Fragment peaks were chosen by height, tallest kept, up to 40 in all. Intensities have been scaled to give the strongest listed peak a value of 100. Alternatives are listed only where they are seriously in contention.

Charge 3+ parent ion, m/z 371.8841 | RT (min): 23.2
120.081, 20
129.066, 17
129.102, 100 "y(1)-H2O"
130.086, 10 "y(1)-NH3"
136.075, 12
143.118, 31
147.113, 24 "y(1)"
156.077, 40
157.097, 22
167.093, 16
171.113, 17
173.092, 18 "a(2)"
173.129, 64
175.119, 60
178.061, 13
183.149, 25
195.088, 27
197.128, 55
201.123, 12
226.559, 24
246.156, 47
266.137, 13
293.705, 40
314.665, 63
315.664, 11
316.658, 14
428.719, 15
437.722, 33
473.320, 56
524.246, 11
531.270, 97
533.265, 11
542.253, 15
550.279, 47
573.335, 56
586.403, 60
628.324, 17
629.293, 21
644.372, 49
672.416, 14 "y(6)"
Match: AEQIANALRK, probability 0.45 or anything else, probability 0.55

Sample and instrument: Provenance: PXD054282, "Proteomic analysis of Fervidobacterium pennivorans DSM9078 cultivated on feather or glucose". The sample under study is from Fervidobacterium pennivorans DSM 9078. Sample details: strain: DSM 9078; genome: CP003260. Protein digestion was performed with trypsin. Spectra from Orbitrap Exploris 480.